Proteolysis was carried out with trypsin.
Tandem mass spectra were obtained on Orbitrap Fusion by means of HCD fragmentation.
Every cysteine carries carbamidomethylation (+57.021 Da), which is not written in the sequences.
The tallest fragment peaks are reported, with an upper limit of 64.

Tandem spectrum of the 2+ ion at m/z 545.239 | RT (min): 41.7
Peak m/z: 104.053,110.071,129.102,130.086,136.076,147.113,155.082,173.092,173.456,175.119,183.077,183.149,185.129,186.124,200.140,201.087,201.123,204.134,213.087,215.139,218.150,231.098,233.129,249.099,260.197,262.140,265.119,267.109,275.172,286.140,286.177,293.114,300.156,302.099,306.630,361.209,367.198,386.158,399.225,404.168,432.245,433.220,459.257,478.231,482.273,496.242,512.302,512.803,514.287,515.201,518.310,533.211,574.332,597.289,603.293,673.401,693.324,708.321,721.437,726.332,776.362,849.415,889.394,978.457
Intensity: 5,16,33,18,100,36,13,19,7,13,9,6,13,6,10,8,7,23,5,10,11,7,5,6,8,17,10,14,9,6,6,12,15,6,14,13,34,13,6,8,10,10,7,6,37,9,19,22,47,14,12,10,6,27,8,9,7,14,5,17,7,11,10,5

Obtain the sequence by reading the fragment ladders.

The 2+ precursor at m/z 545.239 corresponds to a neutral mass of 1088.463 Da.

Take water plus a proton (19.018) as the start and read the y series from the C-terminus:
y1 147.113: +128.095 = K
y2 204.134: +57.021 = G
y3 367.198: +163.064 = Y
y4 496.242: +129.044 = E
y5 597.289: +101.047 = T
y6 726.332: +129.043 = E
y7 889.394: +163.062 = Y
From the last y ion to the whole peptide (MH+): 200.08 = a gap that may be A + E (this step gives no order)

Reading, N- to C-terminus: [gap 200.08]YETEYGK (unresolved stretches are given as masses).

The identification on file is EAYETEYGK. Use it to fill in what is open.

- EA: calculated 200.080, observed 200.08
Whole peptide: calculated 1088.466 Da, measured 1088.463.

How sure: 99%
Fragment ions: y1-H2O+ = 129.102 | y1-NH3+ = 130.086 | Imm-Y = 136.076 | y1+ = 147.113 | a2+ = 173.092 | b2-H2O+ = 183.077 | y2-H2O+ = 186.124 | b2+ = 201.087 | y2+ = 204.134 | y3+ = 367.198 | y4-H2O+ = 478.231 | y4+ = 496.242 | y5+ = 597.289 | y6-H2O+ = 708.321 | y6+ = 726.332 | y7+ = 889.394